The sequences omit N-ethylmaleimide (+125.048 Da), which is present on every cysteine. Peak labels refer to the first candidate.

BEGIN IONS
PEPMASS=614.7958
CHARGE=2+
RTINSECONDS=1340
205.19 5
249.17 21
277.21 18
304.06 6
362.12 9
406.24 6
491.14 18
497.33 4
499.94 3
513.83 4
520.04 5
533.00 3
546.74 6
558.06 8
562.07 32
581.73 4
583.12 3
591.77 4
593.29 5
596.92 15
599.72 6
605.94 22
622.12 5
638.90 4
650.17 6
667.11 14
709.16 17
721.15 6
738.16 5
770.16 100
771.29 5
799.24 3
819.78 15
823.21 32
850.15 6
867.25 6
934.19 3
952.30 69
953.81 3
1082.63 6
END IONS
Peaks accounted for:
362.12	y3 +NTK
491.14	y4 +E
562.07	y5 +A
709.16	y6 +F
823.21	y7 +N
952.30	y8 +E
558.06	y9++ +Y
277.21	b2 +LY
406.24	b3 +E
520.04	b4 +N
667.11	b5 +F
738.16	b6 +A
867.25	b7 +E
934.19	y8-H2O
650.17	b5-NH3
721.15	b6-NH3
850.15	b7-NH3
249.17	a2
605.94	precursor-H2O++
Call: LYENFAENTK
Confidence: 99%
PTMs: none | Theoretical neutral mass: 1227.5772 Da | Precursor error: -0.1 ppm | Stretches of unproven order: N8-K10

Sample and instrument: The peptides result from digestion with trypsin. Acquisition details: instrument Orbitrap Fusion Lumos, fragmentation CID. Low-resolution MS/MS; allow 0.5 m/z on fragment masses.